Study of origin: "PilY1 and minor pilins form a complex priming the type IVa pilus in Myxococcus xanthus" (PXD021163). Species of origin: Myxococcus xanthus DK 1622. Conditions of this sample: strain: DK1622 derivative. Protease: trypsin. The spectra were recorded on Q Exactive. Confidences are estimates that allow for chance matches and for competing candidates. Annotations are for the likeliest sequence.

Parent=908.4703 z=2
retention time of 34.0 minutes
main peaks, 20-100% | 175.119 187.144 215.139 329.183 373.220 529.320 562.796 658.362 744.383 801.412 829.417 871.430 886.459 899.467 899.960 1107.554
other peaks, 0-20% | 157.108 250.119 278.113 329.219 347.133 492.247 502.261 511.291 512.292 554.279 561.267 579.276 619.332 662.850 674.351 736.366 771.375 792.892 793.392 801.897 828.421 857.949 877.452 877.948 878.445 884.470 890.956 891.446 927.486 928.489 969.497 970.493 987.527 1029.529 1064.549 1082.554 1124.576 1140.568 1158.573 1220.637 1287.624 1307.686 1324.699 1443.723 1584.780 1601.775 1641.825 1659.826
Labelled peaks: {"175.119": "y1", "373.220": "y3", "529.320": "y4", "658.362": "y5", "987.527": "y8", "1124.576": "y9", "562.796": "y9^2", "619.332": "y10^2", "1324.699": "y11", "662.850": "y11^2", "744.383": "y12^2", "801.412": "y13^2", "857.949": "y14^2", "215.139": "b2", "329.183": "b3", "492.247": "b4", "579.276": "b5", "829.417": "b7", "928.489": "b8", "1029.529": "b9", "1158.573": "b10", "1287.624": "b11", "1443.723": "b12", "1641.825": "b14", "157.108": "y1-18", "512.292": "y4-17", "871.430": "y7-17", "970.493": "y8-17", "1107.554": "y9-17", "554.279": "y9-17^2", "1220.637": "y10-17", "1307.686": "y11-17", "1584.780": "y13-17", "792.892": "y13-17^2", "561.267": "b5-18", "674.351": "b6-18", "1140.568": "b10-18", "187.144": "a2", "899.467": "prec-18^2", "899.960": "prec-17^2", "250.119": "internal NY-28", "278.113": "internal NY", "793.392": "y13-17^2 iso1"}
Match: TINYSIHVTEERPTR
Match probability: 99%
Modified residues: none | Calculated monoisotopic mass: 1814.9275 Da | Mass error: -0.8 ppm | Share of listed intensity explained: 79% | Cleavages seen: 13 of 14 | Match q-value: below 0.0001 | Residues the ladder does not order: P13-T14